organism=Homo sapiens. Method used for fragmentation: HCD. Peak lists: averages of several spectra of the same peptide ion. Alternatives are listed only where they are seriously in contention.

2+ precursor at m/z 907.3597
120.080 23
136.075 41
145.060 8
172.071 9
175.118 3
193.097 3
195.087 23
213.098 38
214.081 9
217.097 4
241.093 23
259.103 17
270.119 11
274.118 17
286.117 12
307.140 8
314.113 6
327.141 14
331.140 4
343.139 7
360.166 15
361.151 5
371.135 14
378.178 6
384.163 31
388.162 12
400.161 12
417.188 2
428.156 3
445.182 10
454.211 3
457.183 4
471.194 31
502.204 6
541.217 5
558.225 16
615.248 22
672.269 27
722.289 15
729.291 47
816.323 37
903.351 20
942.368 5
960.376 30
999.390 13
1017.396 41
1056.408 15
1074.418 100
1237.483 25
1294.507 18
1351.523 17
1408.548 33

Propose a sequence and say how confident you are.
GGGSFGGGYGGGSSGGGSSGGGHG (prob. 99%)

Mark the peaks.
213.098: y(2), 270.119: y(3), 327.141: y(4), 384.163: y(5), 471.194: y(6), 558.225: y(7), 615.248: y(8), 672.269: y(9), 729.291: y(10), 816.323: y(11), 903.351: y(12), 960.376: y(13), 1017.396: y(14), 1074.418: y(15), 1237.483: y(16), 1294.507: y(17), 1351.523: y(18), 1408.548: y(19), 172.071: b(3), 259.103: b(4), 195.087: y(2)-H2O, 942.368: y(13)-H2O, 999.390: y(14)-H2O, 1056.408: y(15)-H2O, 241.093: b(4)-H2O, 388.162: b(5)-H2O, 445.182: b(6)-H2O, 502.204: b(7)-H2O, 722.289: b(9)-H2O, 145.060: int GS, 120.080: imm F, 136.075: imm Y

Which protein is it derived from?
Keratin, type I cytoskeletal 10 (KRT10, P13645), residues 465 to 488.

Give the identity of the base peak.
For m/z 1074.418, the assignment is y(15): the last 15 residues (GGGSSGGGSSGGGHG), charge 1+.

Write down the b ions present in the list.
b3 and b4.